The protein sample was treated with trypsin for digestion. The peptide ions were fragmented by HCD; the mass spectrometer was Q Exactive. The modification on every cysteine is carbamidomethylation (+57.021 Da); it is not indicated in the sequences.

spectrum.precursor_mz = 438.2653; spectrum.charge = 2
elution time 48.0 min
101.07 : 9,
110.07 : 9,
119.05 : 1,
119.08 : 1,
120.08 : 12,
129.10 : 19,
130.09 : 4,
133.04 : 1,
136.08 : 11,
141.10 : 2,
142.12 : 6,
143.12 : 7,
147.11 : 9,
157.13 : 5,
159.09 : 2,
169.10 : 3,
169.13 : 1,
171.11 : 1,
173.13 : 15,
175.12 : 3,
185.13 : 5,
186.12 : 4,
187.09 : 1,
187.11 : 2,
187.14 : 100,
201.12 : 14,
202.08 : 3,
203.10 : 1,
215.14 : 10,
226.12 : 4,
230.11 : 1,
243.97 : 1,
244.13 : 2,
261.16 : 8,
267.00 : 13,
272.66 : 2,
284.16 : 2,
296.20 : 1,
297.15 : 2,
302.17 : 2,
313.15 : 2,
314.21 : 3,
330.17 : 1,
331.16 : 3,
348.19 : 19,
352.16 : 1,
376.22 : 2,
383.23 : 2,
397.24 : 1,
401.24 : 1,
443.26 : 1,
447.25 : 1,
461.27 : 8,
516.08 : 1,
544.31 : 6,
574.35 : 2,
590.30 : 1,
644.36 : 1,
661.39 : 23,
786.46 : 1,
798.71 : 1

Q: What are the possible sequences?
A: TISLISNK
ID confidence: 99%

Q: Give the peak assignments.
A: 147.11 -> y1 | 261.16 -> y2 | 348.19 -> y3 | 461.27 -> y4 | 574.35 -> y5 | 661.39 -> y6 | 215.14 -> b2 | 302.17 -> b3 | 129.10 -> y1-18 | 130.09 -> y1-17 | 244.13 -> y2-17 | 330.17 -> y3-18 | 331.16 -> y3-17 | 443.26 -> y4-18 | 644.36 -> y6-17 | 284.16 -> b3-18 | 397.24 -> b4-18 | 187.14 -> a2 | 173.13 -> int. IS-28 | 201.12 -> int. IS | 202.08 -> int. SN | 296.20 -> int. ISL-18 | 314.21 -> int. ISL | 401.24 -> int. SLIS

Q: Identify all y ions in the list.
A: y1, y2, y3, y4, y5 and y6.

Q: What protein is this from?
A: Scd6 protein (DASC09_023320, A0AAV5QJN2, Saccharomycopsis crataegensis), residues 8 to 15.

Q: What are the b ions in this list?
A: b2 and b3.

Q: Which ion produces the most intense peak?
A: The annotation at m/z 187.14 is a2, which stands for the first 2 residues (TI), charge 1+, minus CO.